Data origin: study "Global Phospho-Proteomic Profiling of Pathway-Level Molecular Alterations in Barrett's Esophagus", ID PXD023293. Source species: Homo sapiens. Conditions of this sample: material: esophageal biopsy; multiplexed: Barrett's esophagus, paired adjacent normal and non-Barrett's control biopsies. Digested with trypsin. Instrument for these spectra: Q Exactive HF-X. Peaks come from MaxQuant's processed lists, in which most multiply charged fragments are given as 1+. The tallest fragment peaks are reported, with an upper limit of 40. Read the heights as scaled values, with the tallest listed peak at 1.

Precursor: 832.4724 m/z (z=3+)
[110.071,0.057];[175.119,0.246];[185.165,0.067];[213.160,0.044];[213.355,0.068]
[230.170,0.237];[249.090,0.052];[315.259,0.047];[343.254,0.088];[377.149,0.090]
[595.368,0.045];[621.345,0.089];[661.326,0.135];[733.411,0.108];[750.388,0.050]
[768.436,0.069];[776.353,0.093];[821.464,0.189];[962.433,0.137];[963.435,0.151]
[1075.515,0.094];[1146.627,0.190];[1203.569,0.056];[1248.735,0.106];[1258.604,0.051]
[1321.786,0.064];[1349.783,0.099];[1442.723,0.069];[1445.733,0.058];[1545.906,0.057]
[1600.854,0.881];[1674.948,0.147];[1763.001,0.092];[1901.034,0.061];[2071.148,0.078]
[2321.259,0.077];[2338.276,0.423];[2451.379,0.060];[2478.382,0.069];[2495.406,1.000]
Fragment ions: 175.119 -> y1 +R | 595.368 -> y5 | 821.464 -> y7 +PE | 1146.627 -> y10 +PVE | 1763.001 -> y14 | 733.411 -> b4 | 1248.735 -> b7 +TGK(+229.16) | 1349.783 -> b8 +T | 1545.906 -> b10 +PV | 1674.948 -> b11 +E | 1901.034 -> b13 +PE | 2071.148 -> b15 +VA | 1321.786 -> a8 | 2495.406 -> p | 110.071 -> H immonium | 230.170 -> intact tag
Proposed peptide: (+42.01)-AFK(+229.16)DTGK(+229.16)TPVEPEVAIHR
ID confidence: very likely
Molecular formula: C107[13C]8H185N27[15N]2O32 | Monoisotopic mass: 2494.3950 Da | Precursor mass error: +0.2 ppm | Share of listed intensity explained: 48% | Backbone bonds with an ion: 8 of 17 | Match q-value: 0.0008 | Protein: Small ribosomal subunit protein uS10 (RPS20, P60866) | Residues: 2-19 | Taxon: Homo sapiens | Stretches of unproven order: A1-D4, T5-K7, P9-V10, P12-E13, V14-A15, I16-H17